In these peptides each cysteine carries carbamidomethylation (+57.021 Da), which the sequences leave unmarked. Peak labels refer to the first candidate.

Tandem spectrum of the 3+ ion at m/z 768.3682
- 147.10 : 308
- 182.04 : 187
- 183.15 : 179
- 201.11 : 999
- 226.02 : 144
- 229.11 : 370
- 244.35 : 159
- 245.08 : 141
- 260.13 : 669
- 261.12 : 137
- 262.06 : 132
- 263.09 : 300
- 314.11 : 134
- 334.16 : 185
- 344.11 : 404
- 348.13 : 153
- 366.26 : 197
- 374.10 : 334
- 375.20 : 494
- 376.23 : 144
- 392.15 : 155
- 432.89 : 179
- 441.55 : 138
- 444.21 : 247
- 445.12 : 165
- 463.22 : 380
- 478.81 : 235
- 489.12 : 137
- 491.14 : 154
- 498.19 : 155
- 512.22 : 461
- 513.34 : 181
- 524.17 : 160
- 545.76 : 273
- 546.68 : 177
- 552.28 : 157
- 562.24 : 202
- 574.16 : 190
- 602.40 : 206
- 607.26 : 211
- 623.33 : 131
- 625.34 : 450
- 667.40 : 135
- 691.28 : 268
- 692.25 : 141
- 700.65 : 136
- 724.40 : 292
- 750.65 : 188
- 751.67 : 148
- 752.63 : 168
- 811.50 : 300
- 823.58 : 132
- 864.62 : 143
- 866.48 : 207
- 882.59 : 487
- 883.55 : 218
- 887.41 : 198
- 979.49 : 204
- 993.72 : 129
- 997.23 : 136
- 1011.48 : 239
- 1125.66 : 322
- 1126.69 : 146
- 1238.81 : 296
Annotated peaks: y(1) (147.10), y(2) (260.13), y(3) (375.20), y(4) (512.22), y(5) (625.34), y(6) (724.40), y(7) (811.50), y(8) (882.59), y(9) (1011.48), y(10) (1125.66), y(13)(2+) (750.65), b(2) (229.11), b(3) (344.11), b(4) (491.14), b(5) (562.24), b(6) (691.28), a(2) (201.11), b(8)-18 or b(16)-18(2+) (887.41), y(3) iso1 (376.23), y(4) iso1 (513.34), b(6) iso1 (692.25), y(8) iso1 (883.55), y(10) iso1 (1126.69)
Ranked matches:
* VEDM(ox)AELTCLNEASVLHN(deam)LK (95%)
Precursor error: +0.3 ppm
Backbone bonds with an ion: 16 of 19
Order taken from the database: V1-E2, T8-L10

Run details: Taxon: Homo sapiens. Digestion of the proteins employed trypsin. MS2 spectra: HCD, acquired on Orbitrap Fusion. Fragments were measured at unit resolution, so match them within 0.5 m/z.